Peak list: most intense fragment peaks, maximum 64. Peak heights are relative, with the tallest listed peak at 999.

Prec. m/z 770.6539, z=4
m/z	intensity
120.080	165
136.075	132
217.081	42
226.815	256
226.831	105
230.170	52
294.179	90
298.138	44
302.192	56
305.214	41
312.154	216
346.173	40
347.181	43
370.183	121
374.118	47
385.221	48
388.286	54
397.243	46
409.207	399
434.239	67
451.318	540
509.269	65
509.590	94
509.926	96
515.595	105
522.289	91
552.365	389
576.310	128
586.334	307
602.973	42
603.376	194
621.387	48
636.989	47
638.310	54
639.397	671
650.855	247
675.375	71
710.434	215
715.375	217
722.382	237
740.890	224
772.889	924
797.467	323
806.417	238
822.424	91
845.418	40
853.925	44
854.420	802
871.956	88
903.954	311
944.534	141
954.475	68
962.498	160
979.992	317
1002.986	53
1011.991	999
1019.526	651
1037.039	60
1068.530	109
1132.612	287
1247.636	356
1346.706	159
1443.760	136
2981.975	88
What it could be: {"(+304.21)-GM(+15.99)ETK(+304.21)EEDYVTDIFSASTK(+304.21)": "about even, 50%", "(+304.21)-GM(+15.99)ETK(+304.21)EEDYVTDLFSASTK(+304.21)": "about even, 50%"}
Assigned peaks, assuming the first:
ion	m/z
F immonium	120.080
Y immonium	136.075
internal-TD	217.081
intact tag	305.214
internal-EED	374.118
y1	451.318
b2	509.269
y2	552.365
b5^2	586.334
y3-18	621.387
b3	638.310
y3	639.397
b6^2	650.855
y4	710.434
b7^2	715.375
b8^2	772.889
y5	797.467
internal-K(+304.21)EED	806.417
b9-18^2	845.418
b9^2	854.420
b10^2	903.954
y6	944.534
b11^2	954.475
b12-18^2	1002.986
b12^2	1011.991
b13^2	1068.530

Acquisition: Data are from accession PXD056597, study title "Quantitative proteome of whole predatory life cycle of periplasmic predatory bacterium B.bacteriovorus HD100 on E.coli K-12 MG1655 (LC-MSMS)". This one is from Bdellovibrio bacteriovorus HD100. Conditions of this sample: strain: HD100 and K-12 MG1655; material: cell pellet; genotype: wild type; medium: Ca/HEPES buffer. Peptides were produced with trypsin as the protease. The spectra were recorded on Orbitrap Fusion Lumos.